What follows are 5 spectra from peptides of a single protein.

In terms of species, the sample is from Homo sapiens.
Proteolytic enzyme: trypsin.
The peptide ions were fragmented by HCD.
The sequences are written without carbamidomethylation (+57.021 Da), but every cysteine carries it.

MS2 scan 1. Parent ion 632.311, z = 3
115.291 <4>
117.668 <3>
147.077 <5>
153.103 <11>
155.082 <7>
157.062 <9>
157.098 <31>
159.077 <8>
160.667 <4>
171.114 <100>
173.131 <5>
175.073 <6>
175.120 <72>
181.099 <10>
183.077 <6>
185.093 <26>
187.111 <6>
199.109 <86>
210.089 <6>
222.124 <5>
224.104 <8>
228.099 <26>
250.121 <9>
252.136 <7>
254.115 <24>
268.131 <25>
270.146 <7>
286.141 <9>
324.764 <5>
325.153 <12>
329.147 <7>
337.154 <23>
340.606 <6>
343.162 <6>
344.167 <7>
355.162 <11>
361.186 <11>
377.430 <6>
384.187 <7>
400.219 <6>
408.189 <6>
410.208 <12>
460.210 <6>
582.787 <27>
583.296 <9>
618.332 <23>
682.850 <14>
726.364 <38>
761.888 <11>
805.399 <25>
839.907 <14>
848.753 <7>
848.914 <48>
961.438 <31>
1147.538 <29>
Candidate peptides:
* TPSSASTVSVGSSETRGER (confidence 99%)
Fragment ions: 147.077 int(SS-CO) | 157.062 int(SS-H2O) | 157.098 int(VG) | 159.077 int(SA) | 171.114 a_2 | 175.073 int(SS) | 175.120 y_1 | 181.099 b_2-H2O | 185.093 int(PS) | 187.111 int(VS) | 199.109 b_2 | 268.131 b_3-H2O | 286.141 b_3 | 343.162 int(PSSA) | 355.162 b_4-H2O | 361.186 y_3 | 582.787 y_11++ | 618.332 y_5 | 682.850 y_13++ | 726.364 y_14++ | 761.888 y_15++ | 805.399 y_16++ | 839.907 y_17-H2O++ | 848.914 y_17++ | 961.438 y_9-NH3 | 1147.538 y_11-NH3

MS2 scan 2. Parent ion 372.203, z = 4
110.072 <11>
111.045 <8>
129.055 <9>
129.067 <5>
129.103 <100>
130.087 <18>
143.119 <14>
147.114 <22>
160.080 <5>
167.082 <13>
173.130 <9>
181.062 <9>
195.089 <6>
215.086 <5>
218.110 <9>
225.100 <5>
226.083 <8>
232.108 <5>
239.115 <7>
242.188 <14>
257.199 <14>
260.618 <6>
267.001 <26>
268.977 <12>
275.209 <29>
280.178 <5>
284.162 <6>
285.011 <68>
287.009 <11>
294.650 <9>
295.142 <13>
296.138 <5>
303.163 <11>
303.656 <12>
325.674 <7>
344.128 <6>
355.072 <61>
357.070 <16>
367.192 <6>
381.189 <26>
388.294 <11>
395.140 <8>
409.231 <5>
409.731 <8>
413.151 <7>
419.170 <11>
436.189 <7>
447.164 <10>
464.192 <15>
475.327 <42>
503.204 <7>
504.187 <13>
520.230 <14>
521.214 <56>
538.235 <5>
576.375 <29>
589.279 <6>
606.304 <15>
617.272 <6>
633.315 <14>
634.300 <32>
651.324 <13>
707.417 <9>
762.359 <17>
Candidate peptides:
* QNTHGIQMTSIKK (confidence 99%)
Fragment ions: 110.072 Imm-H | 129.103 y_1-H2O | 130.087 y_1-NH3 | 147.114 y_1 | 195.089 int(HG) | 225.100 b_2-H2O | 226.083 b_2-NH3 | 232.108 b_4-H2O++ | 239.115 int(TH) | 242.188 int(IK) | 257.199 y_2-H2O | 260.618 b_5-H2O++ | 275.209 y_2 | 280.178 y_5-NH3++ | 296.138 int(THG) | 381.189 b_7-H2O++ | 388.294 y_3 | 409.731 y_7-NH3++ | 464.192 b_4-NH3 | 475.327 y_4 | 520.230 b_5-H2O | 521.214 b_5-NH3 | 538.235 b_5 | 576.375 y_5 | 606.304 b_11++ | 633.315 b_6-H2O | 634.300 b_6-NH3 | 651.324 b_6 | 707.417 y_6 | 762.359 b_7-NH3

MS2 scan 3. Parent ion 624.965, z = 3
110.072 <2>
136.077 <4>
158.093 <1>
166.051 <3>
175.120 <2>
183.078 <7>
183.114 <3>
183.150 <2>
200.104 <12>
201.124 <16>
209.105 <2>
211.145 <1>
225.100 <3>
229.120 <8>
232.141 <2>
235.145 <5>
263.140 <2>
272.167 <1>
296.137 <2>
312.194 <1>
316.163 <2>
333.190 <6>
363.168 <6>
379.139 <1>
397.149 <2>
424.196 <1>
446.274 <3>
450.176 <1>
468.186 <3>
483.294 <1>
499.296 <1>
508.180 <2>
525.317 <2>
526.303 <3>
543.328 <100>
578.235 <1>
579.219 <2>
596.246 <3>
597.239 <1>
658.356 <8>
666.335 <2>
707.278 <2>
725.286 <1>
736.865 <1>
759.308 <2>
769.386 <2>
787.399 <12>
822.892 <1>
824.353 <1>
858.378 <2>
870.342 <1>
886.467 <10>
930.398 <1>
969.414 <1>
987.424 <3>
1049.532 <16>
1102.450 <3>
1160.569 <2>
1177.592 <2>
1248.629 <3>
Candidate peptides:
* VEGN[Deamidated]SHAQYVEDPITGR (confidence 99%)
Fragment ions: 110.072 Imm-H | 136.077 Imm-Y | 158.093 y_1-NH3 | 175.120 y_1 | 183.150 int(PI-CO) | 200.104 int(AQ) | 201.124 a_2 | 209.105 int(HA) | 211.145 int(PI) | 225.100 int(SH) | 229.120 b_2 | 232.141 y_2 | 235.145 int(YV-CO) | 263.140 int(YV) | 272.167 y_5++ | 296.137 int(SHA) | 312.194 int(PIT) | 316.163 y_3-NH3 | 333.190 y_3 | 363.168 int(AQY) | 397.149 int(GN[Deamidated]SH) | 424.196 int(SHAQ) | 446.274 y_4 | 525.317 y_5-H2O | 526.303 y_5-NH3 | 543.328 y_5 | 658.356 y_6 | 736.865 y_13++ | 769.386 y_7-H2O | 787.399 y_7 | 822.892 y_15++ | 824.353 b_8 | 886.467 y_8 | 969.414 b_9-H2O | 987.424 b_9 | 1049.532 y_9 | 1160.569 y_10-NH3 | 1177.592 y_10 | 1248.629 y_11

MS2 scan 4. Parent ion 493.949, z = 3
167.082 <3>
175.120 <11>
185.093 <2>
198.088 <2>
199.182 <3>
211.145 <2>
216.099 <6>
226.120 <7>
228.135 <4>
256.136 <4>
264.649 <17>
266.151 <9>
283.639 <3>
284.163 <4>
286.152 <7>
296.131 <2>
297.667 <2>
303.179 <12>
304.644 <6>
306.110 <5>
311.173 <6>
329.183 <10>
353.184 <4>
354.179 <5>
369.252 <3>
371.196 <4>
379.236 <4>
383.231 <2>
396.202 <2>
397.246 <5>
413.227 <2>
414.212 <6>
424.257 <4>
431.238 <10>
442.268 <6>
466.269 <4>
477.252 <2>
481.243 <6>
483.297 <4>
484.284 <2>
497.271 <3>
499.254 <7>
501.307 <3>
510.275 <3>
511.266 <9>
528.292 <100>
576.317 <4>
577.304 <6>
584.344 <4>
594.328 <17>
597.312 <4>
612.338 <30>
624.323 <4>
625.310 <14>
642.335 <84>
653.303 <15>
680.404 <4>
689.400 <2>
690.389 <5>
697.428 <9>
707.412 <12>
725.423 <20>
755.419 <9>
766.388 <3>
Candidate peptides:
* LPSVSQLINPQQR (confidence 99%)
Fragment ions: 167.082 int(PS-H2O) | 175.120 y_1 | 185.093 int(PS) | 198.088 int(SQ-H2O) | 211.145 b_2 | 216.099 int(SQ) | 226.120 int(PQ) | 228.135 int(IN) | 256.136 y_4-NH3++ | 264.649 y_4++ | 266.151 int(PSV-H2O) | 284.163 int(PSV) | 286.152 y_2-NH3 | 303.179 y_2 | 311.173 int(SQL-H2O) | 329.183 int(SQL) | 354.179 int(PQQ) | 369.252 a_4 | 371.196 int(PSVS) | 379.236 b_4-H2O | 397.246 b_4 | 413.227 y_3-H2O | 414.212 y_3-NH3 | 431.238 y_3 | 442.268 int(SQLI) | 466.269 b_5-H2O | 484.284 b_5 | 499.254 int(PSVSQ) | 511.266 y_4-NH3 | 528.292 y_4 | 584.344 a_6 | 594.328 b_6-H2O | 612.338 b_6 | 625.310 y_5-NH3 | 642.335 y_5 | 697.428 a_7 | 707.412 b_7-H2O | 725.423 b_7 | 755.419 y_6

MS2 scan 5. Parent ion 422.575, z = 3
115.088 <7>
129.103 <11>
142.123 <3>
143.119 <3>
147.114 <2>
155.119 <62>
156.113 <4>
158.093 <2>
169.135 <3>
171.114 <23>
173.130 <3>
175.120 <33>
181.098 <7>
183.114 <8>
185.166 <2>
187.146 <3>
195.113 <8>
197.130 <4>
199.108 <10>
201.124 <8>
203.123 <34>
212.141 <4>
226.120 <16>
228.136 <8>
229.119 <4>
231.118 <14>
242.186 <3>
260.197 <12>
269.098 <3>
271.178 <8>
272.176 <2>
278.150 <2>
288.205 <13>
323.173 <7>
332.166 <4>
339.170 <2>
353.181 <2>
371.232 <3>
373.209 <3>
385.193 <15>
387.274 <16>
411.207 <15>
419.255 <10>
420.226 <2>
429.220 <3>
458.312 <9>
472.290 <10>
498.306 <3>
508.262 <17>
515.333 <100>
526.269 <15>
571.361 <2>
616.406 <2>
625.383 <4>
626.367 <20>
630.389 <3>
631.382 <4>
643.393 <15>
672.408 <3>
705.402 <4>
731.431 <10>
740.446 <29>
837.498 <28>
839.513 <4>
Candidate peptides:
* VMTPPPQGAVIR (confidence 99%)
Fragment ions: 143.119 int(AV-CO) | 158.093 y_1-NH3 | 171.114 int(AV) | 175.120 y_1 | 181.098 int(TP-H2O) | 195.113 int(PP) | 199.108 int(TP) | 203.123 a_2 | 226.120 int(PQ) | 228.136 int(GAV) | 231.118 b_2 | 271.178 y_2-NH3 | 288.205 y_2 | 323.173 int(PPQ) | 332.166 b_3 | 387.274 y_3 | 411.207 b_4-H2O | 419.255 y_8++ | 420.226 int(PPPQ) | 429.220 b_4 | 458.312 y_4 | 498.306 y_5-NH3 | 508.262 b_5-H2O | 515.333 y_5 | 526.269 b_5 | 626.367 y_6-NH3 | 643.393 y_6 | 740.446 y_7 | 837.498 y_8

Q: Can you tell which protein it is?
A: Tumor protein 63 (TP63, Q9H3D4).

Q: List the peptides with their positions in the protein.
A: VMTPPPQGAVIR (215-226), VEGNSHAQYVEDPITGR (267-283), QNTHGIQMTSIKK (380-392), LPSVSQLINPQQR (475-487), TPSSASTVSVGSSETRGER (619-637).

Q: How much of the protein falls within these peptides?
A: 74 of the 680 residues, or 11%.